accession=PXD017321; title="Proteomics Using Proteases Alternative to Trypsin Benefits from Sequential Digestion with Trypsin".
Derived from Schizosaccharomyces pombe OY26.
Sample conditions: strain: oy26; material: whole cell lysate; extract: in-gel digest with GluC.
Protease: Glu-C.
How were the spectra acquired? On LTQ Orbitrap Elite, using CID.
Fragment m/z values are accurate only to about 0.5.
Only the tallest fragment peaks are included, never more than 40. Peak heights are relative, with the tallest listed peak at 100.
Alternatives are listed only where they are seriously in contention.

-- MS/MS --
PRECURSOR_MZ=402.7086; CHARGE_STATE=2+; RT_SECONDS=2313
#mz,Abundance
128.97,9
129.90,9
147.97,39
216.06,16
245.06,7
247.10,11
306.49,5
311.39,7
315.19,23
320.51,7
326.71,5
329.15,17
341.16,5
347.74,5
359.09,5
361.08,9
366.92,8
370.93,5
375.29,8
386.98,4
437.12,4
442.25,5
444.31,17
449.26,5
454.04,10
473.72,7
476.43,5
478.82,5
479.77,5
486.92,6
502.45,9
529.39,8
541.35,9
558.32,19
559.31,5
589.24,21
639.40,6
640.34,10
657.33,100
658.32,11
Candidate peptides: {"SKLDNVE": "98%"}
Backbone bonds with an ion: 5 of 6
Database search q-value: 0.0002
Neutral mass: 803.403 Da
Order not fixed by the main ion series: S1-K2
Assigned peaks:
y1 +E 147.97
y2 +V 247.10
y3 +N 361.08
y5 +LD 589.24
b2 +SK 216.06
b3 +L 329.15
b4 +D 444.31
b5 +N 558.32
b6 +V 657.33
b6-H2O 639.40
b6-NH3 640.34
b5 13C 559.31
b6 13C 658.32